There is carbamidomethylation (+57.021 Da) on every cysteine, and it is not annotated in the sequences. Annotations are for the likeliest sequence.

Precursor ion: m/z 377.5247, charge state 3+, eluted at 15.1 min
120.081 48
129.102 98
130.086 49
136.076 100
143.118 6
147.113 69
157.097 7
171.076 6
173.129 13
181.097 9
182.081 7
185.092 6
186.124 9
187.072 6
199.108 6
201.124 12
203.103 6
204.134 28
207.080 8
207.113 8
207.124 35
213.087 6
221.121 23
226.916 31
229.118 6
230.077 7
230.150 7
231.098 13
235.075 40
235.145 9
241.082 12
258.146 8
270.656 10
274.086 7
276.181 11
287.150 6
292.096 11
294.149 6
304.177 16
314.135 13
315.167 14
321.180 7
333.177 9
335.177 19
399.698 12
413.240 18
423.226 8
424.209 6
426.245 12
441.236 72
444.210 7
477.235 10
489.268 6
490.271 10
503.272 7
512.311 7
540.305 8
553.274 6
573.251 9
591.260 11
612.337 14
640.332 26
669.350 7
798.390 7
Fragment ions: 147.11: y1 +K | 204.13: y2 +G | 333.18: y3 +E | 591.26: y5 +EE | 304.18: b2 +RF | 441.24: b3 +H | 221.12: b3^2+ | 540.31: b4 +V | 270.66: b4^2+ | 669.35: b5 +E | 335.18: b5^2+ | 798.39: b6 +E | 399.70: b6^2+ | 129.10: y1-18 | 130.09: y1-17 | 186.12: y2-18 | 315.17: y3-18 | 444.21: y4-18 | 573.25: y5-18 | 287.15: b2-17 | 423.23: b3-18 | 424.21: b3-17 | 276.18: a2 | 413.24: a3 | 512.31: a4 | 187.07: int(EG) | 201.12: int(VE-28) | 229.12: int(VE) | 120.08: Imm-F
Best candidate: RFHVEEEGK
How sure: 99%
Could also be: n/a
PTMs: none; Mass error: +0.6 ppm; Matched intensity: 56%; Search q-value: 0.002; Termini: one end was not made by the enzyme; Order not fixed by the main ion series: R1-F2

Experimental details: Enzymatic digestion was performed using trypsin. Data were collected with HCD fragmentation on Orbitrap Exploris 480.